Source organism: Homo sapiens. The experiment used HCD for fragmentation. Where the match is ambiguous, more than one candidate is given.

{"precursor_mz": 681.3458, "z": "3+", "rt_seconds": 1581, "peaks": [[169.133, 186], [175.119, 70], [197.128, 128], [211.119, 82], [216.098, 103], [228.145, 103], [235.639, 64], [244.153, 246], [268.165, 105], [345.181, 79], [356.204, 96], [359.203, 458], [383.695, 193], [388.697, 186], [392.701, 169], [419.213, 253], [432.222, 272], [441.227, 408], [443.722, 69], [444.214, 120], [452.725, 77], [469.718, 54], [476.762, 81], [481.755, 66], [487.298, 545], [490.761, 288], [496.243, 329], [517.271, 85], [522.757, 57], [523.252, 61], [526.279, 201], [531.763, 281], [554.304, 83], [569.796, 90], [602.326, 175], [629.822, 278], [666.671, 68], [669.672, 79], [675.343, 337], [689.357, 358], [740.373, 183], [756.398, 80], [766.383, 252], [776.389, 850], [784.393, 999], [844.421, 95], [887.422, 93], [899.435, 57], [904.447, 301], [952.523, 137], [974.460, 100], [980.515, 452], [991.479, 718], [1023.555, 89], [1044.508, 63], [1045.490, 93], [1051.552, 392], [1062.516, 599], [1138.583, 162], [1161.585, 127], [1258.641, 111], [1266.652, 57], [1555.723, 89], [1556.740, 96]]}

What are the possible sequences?
ARQPTETPVASQSSDKPSR, confident

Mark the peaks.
{"PV-CO internal": 169.133, "y(1)": 175.119, "PV internal": 197.128, "b(2)-NH3": 211.119, "SQ internal": 216.098, "b(2)": 228.145, "y(4)-NH3²⁺": 235.639, "y(4)²⁺": 244.153, "PVA internal": 268.165, "y(6)²⁺": 345.181, "b(3)": 356.204, "y(3)": 359.203, "b(7)-H2O²⁺": 383.695, "y(7)²⁺": 388.697, "b(7)²⁺": 392.701, "b(8)-H2O²⁺": 432.222, "b(8)²⁺": 441.227, "y(8)-H2O²⁺": 443.722, "y(8)-NH3²⁺": 444.214, "y(8)²⁺": 452.725, "b(9)-H2O²⁺": 481.755, "y(4)": 487.298, "b(9)²⁺": 490.761, "y(9)²⁺": 496.243, "b(10)-H2O²⁺": 517.271, "y(10)-H2O²⁺": 522.757, "y(10)-NH3²⁺": 523.252, "b(10)²⁺": 526.279, "y(10)²⁺": 531.763, "b(5)": 554.304, "b(11)²⁺": 569.796, "y(5)": 602.326, "y(12)²⁺": 629.822, "precursor-H2O³⁺": 675.343, "y(6)": 689.357, "a(7)": 756.398, "b(7)-H2O": 766.383, "y(7)": 776.389, "b(7)": 784.393, "y(8)-NH3": 887.422, "y(17)-NH3²⁺": 899.435, "y(8)": 904.447, "a(9)": 952.523, "y(9)-NH3": 974.460, "b(9)": 980.515, "y(9)": 991.479, "a(10)": 1023.555, "y(10)-H2O": 1044.508, "y(10)-NH3": 1045.490, "b(10)": 1051.552, "y(10)": 1062.516, "b(11)": 1138.583, "y(11)": 1161.585, "y(12)": 1258.641, "b(12)": 1266.652, "b(15)": 1555.723}

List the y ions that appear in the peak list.
y1, y3, y4, y5, y6, y7, y8, y9, y10, y11 and y12.

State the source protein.
Cell division cycle-associated protein 3 (CDCA3, Q99618), residues 155 to 173.

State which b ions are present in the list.
b2, b3, b5, b7, b8, b9, b10, b11, b12 and b15.

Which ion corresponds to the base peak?
The peak at m/z 784.393 comes from b(7), that is, the first 7 residues (ARQPTET), charge 1+.